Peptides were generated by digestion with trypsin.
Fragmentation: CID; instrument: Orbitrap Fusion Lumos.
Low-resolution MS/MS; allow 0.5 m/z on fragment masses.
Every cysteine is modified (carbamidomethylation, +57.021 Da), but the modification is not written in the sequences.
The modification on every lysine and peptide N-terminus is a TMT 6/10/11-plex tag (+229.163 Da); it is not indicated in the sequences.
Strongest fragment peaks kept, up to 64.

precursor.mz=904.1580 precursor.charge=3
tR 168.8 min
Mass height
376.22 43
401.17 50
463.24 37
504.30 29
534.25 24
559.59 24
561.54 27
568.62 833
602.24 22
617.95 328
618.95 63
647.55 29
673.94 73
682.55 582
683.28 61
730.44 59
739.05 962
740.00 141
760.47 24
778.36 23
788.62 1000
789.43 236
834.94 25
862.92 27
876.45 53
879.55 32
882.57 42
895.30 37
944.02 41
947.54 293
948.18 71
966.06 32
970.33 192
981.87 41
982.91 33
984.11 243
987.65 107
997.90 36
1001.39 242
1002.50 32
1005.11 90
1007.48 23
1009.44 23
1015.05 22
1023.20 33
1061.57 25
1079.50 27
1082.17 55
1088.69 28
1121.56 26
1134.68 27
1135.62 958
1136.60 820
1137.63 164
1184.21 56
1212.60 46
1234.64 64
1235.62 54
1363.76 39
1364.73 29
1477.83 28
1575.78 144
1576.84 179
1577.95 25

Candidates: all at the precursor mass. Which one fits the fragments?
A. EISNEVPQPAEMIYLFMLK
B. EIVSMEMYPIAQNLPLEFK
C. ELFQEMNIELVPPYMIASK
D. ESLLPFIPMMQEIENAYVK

ELFQEMNIELVPPYMIASK, candidate C.

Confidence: firm, 99%
Ions assigned:
788.62	b_11++
739.05	y_11++ or b_10++
1135.62	y_8
568.62	y_8++
1136.60	y_8 13C
682.55	b_9++
617.95	y_9++
1575.78	b_11
876.45	b_5
376.22	y_1
1363.76	b_9
463.24	y_2
1364.73	b_9 13C
1121.56	b_7
760.47	y_5-H2O
534.25	y_3
778.36	y_5
1007.48	b_6